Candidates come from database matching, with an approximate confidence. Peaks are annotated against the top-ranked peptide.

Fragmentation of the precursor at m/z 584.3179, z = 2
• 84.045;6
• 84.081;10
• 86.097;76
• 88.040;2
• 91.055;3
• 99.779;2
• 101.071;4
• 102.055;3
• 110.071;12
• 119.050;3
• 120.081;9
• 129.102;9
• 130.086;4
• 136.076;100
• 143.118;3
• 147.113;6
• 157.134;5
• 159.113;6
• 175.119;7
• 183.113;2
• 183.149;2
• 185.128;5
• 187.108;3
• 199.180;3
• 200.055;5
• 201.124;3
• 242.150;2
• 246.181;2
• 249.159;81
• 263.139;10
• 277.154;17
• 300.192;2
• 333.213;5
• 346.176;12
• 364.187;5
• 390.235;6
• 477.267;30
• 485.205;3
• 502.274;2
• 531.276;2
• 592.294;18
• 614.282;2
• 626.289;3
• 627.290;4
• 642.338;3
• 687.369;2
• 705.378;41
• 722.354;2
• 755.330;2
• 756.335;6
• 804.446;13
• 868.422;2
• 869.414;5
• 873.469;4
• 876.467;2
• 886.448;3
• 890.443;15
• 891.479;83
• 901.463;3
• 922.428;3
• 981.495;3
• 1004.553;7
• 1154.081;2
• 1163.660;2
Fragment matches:
- y(1) +K, 147.113
- y(2) +V, 246.181
- y(3) +S, 333.213
- y(4) +G, 390.235
- y(5) +S, 477.267
- y(6) +D, 592.294
- y(7) +L, 705.378
- y(8) +V, 804.446
- y(9) +S, 891.479
- b(2) +YL, 277.154
- b(3) +S, 364.187
- y(1)-H2O, 129.102
- y(1)-NH3, 130.086
- y(7)-H2O, 687.369
- y(9)-H2O, 873.469
- b(3)-H2O, 346.176
- a(2), 249.159
- internal SV-CO, 159.113
- internal LS-H2O, 183.113
- internal SV, 187.108
- internal LS, 201.124
- internal LSV, 300.192
- imm K-NH3, 84.081
- imm L/I, 86.097
- imm D, 88.040
- imm Y, 136.076
Assignment: YLSVLDSGSVK, secure, 99%
Modified residues: none | Chemical formula: C52H86N12O18 | Calculated monoisotopic mass: 1166.6183 Da | Precursor mass error: +2.5 ppm | Share of listed intensity explained: 77% | Protein match: AMP deaminase (A0A5K4F3M5) | Residues: 278-288 | Measured neutral mass: 1166.621 Da | Order taken from the database: Y1-L2

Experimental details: Source organism: Schistosoma mansoni. The digesting enzyme was trypsin.